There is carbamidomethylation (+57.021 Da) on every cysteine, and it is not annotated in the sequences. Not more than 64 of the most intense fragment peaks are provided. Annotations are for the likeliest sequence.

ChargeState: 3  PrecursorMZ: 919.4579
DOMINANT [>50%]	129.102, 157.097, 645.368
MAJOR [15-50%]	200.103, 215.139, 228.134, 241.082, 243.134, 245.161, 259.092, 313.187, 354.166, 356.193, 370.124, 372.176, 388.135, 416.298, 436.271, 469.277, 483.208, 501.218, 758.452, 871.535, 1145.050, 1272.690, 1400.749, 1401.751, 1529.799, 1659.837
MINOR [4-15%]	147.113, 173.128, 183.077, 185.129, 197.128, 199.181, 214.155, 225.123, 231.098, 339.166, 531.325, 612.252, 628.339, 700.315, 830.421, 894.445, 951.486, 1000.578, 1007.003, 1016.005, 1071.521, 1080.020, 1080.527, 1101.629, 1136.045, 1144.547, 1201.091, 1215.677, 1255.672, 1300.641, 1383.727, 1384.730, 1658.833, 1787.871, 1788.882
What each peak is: 147.113 = y1, 416.298 = y3, 531.325 = y4, 645.368 = y5, 758.452 = y6, 871.535 = y7, 436.271 = y7 2+, 1000.578 = y8, 1101.629 = y9, 1215.677 = y10, 1272.690 = y11, 1400.749 = y12, 1529.799 = y13, 1658.833 = y14, 1787.871 = y15, 894.445 = y15 2+, 1080.020 = y18 2+, 1144.547 = y19 2+, 1201.091 = y20 2+, 1300.641 = y22 2+, 157.097 = b1, 228.134 = b2, 356.193 = b3, 469.277 = b4, 628.339 = y5-NH3, 1255.672 = y11-NH3, 1383.727 = y12-NH3, 1071.521 = y18-NH3 2+, 339.166 = b3-NH3, 951.486 = b8-H2O, 1080.527 = b9-H2O, 129.102 = a1, 200.103 = int. AQ, 215.139 = int. LE-CO, 225.123 = int. LE-H2O, 231.098 = int. TE, 241.082 = int. EE-H2O, 243.134 = int. LE, 259.092 = int. EE, 313.187 = int. AQL, 354.166 = int. LEE-H2O, 370.124 = int. EEE-H2O, 372.176 = int. LEE, 388.135 = int. EEE, 501.218 = int. LEEE, 1145.050 = y19 2+ isotope, 1384.730 = y12-NH3 isotope, 1401.751 = y12 isotope, 1659.837 = y14 isotope, 1788.882 = y15 isotope
Sequence: [+43.0058]-IAQLEEELEEEQGNTELINDRLK (prob. 99%)
Modified residues: carbamylation on the N-terminus
Calculated monoisotopic mass: 2755.3512 Da
Bond coverage: 19 of 22
Observed mass: 2755.352 Da

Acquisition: Sampled organism(s): Homo sapiens. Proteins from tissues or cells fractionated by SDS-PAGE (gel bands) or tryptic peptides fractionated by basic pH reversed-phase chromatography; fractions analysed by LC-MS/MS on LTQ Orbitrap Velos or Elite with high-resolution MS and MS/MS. Sample conditions: clinical group: histologically normal; time: adult; material: natural killer cells; extract: basic reversed-phase peptide fractionation; method: basic reversed-phase fractionation, LTQ Orbitrap Elite; fraction: 19. Enzyme: trypsin. Fragmented by HCD.